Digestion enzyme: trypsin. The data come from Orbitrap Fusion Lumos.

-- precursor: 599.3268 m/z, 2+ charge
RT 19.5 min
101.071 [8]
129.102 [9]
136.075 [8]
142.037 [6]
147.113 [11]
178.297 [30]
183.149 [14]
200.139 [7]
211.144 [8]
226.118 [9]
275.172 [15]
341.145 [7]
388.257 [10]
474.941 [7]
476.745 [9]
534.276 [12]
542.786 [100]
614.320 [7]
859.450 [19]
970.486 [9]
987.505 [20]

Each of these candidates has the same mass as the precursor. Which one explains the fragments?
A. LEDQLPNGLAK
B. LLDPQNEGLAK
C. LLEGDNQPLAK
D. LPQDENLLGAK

Option D. For the b and y ions, the match counts are 3 for A, 3 for B, 2 for C and 7 for D.

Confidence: 99%
Peak labels: y1 (147.113); y3 (275.172); y4 (388.257); y8 (859.450); y9 (987.505); y10 2+ (542.786); b2 (211.144); y1-H2O (129.102); y2-H2O (200.139); y9-NH3 (970.486); y10-NH3 2+ (534.276); a2 (183.149); internal PQ (226.118); internal PQD (341.145); immonium Q (101.071)